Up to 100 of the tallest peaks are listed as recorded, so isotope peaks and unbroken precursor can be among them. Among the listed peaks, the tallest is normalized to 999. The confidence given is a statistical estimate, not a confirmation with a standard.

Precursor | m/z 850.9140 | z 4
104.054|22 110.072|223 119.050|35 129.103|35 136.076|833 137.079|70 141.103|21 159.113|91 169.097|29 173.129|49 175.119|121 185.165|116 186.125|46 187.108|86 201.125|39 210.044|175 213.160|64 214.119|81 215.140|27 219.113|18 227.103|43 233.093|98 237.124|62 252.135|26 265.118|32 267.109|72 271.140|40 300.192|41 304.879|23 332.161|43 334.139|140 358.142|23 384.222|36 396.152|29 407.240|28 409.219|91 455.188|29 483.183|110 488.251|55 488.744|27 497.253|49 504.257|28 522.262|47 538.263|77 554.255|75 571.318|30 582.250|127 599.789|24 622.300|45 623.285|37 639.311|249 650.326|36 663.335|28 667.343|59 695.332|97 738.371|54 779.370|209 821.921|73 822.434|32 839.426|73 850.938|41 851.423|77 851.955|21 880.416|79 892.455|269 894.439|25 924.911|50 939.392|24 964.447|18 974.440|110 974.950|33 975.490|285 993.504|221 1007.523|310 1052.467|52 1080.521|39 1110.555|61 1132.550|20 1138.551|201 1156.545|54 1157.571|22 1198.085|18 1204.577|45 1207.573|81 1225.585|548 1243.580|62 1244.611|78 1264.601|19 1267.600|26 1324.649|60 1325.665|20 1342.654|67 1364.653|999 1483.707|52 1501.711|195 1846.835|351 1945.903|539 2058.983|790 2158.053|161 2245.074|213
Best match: GVLHDQELTYSVIVSEEHPEMPATVTEAYR
Confidence in the match: firm
Could also be: nothing close
Elemental formula: C149H230N38O51S
Precursor error: -0.7 ppm
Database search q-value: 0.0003
Source protein: Octanoyltransferase LipM (lipM, P54511)
Protein positions: 82-111
Ions assigned:
m/z 104.054: immonium M
m/z 110.072: immonium H
m/z 129.103: a2
m/z 136.076: immonium Y
m/z 137.079: immonium Y iso1
m/z 141.103: internal-PA-CO
m/z 159.113: internal-SV-CO
m/z 169.097: internal-PA
m/z 173.129: internal-TV-CO
m/z 175.119: y1
m/z 185.165: internal-VL-CO
m/z 187.108: internal-SV
m/z 201.125: internal-TV
m/z 213.160: internal-VL
m/z 215.140: internal-LT
m/z 227.103: internal-PE
m/z 237.124: internal-TY-CO
m/z 265.118: internal-TY
m/z 267.109: internal-EH
m/z 300.192: internal-SVI
m/z 358.142: internal-PEM
m/z 396.152: internal-EEH
m/z 407.240: b4
m/z 409.219: y3
m/z 483.183: internal-SEEH
m/z 488.251: b9-H2O++
m/z 488.744: b9-NH3++
m/z 497.253: b9++
m/z 504.257: y9++
m/z 522.262: b5
m/z 538.263: y4
m/z 622.300: b11++
m/z 639.311: y5
m/z 650.326: b6
m/z 738.371: y6
m/z 779.370: b7
m/z 839.426: y7
m/z 892.455: b8
m/z 964.447: y17-H2O++
m/z 975.490: b9-H2O
m/z 993.504: b9
m/z 1007.523: y9
m/z 1138.551: y10
m/z 1204.577: y21++
m/z 1225.585: b11-H2O
m/z 1243.580: b11
m/z 1267.600: y11
m/z 1324.649: b12-H2O
m/z 1342.654: b12
m/z 1364.653: y12
m/z 1483.707: y13-H2O
m/z 1501.711: y13
m/z 1846.835: y16
m/z 1945.903: y17
m/z 2058.983: y18
m/z 2158.053: y19
m/z 2245.074: y20

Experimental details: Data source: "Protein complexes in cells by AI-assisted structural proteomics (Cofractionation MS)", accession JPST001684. The biological material was derived from Bacillus subtilis subsp. subtilis str. 168. Sample conditions: strain: 168. Enzyme: trypsin. Mass spectrometer used: Q Exactive.